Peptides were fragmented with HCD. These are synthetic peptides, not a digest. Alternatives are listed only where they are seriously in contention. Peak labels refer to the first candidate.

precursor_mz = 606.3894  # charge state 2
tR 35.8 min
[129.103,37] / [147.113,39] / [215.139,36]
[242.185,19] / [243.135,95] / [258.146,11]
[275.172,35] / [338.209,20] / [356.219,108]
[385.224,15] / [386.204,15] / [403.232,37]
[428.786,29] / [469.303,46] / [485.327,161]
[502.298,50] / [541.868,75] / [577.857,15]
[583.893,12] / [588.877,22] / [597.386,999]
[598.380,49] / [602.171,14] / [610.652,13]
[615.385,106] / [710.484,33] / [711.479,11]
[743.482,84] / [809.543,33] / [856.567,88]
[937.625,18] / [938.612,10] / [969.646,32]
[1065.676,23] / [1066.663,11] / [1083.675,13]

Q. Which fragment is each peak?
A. y1 147.113 | y2 275.172 | y3 403.232 | y4 502.298 | y5 615.385 | y6 743.482 | y7 856.567 | y7^2 428.786 | y8 969.646 | y8^2 485.327 | y9^2 541.868 | b2 243.135 | b3 356.219 | b4 469.303 | b6 710.484 | b7 809.543 | b9 1065.676 | y1-H2O 129.103 | y2-NH3 258.146 | y3-NH3 386.204 | b3-H2O 338.209 | a2 215.139 | internal-LK 242.185

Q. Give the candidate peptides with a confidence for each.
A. {"ELILKIVQQK": 0.99}